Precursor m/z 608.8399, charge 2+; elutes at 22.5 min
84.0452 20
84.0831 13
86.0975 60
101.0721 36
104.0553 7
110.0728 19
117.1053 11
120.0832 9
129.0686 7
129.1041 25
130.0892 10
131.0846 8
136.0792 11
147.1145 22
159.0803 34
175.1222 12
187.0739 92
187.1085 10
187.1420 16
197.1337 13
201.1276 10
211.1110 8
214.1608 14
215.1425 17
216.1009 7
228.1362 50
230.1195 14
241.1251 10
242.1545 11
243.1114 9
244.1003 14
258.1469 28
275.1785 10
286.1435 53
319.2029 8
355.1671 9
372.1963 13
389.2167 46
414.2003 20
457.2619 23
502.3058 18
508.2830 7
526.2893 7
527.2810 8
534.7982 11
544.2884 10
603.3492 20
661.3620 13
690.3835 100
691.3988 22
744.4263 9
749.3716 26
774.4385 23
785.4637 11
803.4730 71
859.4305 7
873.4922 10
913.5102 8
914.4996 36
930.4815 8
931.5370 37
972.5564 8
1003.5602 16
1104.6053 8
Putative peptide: GEINITSIVDR 0.98
Elemental formula: C51H89N15O19; Monoisotopic mass: 1215.6459 Da; Precursor error: +15.9 ppm; Matched intensity: 39%; Bonds covered: 6 of 10; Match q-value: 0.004; Protein's organism: Homo sapiens; Observed mass: 1215.665 Da; Termini: one end was not made by the enzyme; Residues the ladder does not order: G1-E2, I3-N4, T6-S7, V9-D10
Identified fragments:
175.1222: y1 +R
389.2167: y3 +VD
502.3058: y4 +I
690.3835: y6 +TS
803.4730: y7 +I
187.0739: b2 +GE
414.2003: b4 +IN
527.2810: b5 +I
372.1963: y3-NH3
785.4637: y7-H2O
159.0803: a2
84.0452: imm(E-H2O)
86.0975: imm(L/I)

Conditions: Sample: Homo sapiens. Sample conditions: strain: HK-2; material: cells. The protease here was trypsin. Run on Q Exactive, fragmented with HCD.